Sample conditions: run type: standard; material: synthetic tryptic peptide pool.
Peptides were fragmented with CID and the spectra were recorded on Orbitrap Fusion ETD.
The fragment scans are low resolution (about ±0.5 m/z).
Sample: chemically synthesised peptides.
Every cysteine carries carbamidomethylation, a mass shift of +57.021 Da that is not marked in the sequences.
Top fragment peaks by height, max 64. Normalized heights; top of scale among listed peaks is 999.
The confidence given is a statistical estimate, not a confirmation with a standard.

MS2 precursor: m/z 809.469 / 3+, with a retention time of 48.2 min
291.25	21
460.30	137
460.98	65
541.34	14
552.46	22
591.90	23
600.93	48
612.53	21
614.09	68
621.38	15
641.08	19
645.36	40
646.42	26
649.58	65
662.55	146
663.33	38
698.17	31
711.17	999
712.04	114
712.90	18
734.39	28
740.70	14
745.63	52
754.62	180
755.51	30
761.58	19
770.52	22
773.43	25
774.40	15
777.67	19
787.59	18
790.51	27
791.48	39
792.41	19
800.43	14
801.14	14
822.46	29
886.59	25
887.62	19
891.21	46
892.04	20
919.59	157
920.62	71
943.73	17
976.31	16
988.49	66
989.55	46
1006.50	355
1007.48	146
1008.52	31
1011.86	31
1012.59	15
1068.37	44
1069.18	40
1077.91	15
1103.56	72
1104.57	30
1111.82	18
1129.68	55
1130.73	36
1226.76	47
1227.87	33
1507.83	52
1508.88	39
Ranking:
1. LIHGLQGASEPPPPLPPLAGVLPR 0.99
Modifications: none; Calculated monoisotopic mass: 2425.3846 Da; Bond coverage: 8 of 23; Termini: one end was not made by the enzyme; Residues whose order the peaks leave open: L1-A8, S9-E10, P14-L15, P17-A19, G20-R24
Peak assignments:
711.17  y(14)++
1006.50  b(10)
754.62  b(15)++
919.59  y(9)
1007.48  b(10) iso1
662.55  y(13)++
460.30  y(9)++
1103.56  b(11)
920.62  y(9) iso1
614.09  y(12)++
988.49  b(10)-H2O
649.58  b(13)++
1129.68  y(11)
1507.83  b(15)
600.93  b(12)++
1226.76  y(12)
645.36  b(6)-NH3
1508.88  b(15) iso1
1130.73  y(11) iso1
1227.87  y(12) iso1
1104.57  b(11) iso1
822.46  y(8)
790.51  b(8)
773.43  b(8)-NH3
591.90  b(12)-H2O++
552.46  b(11)++
774.40  b(8)-NH3 iso1
541.34  y(5)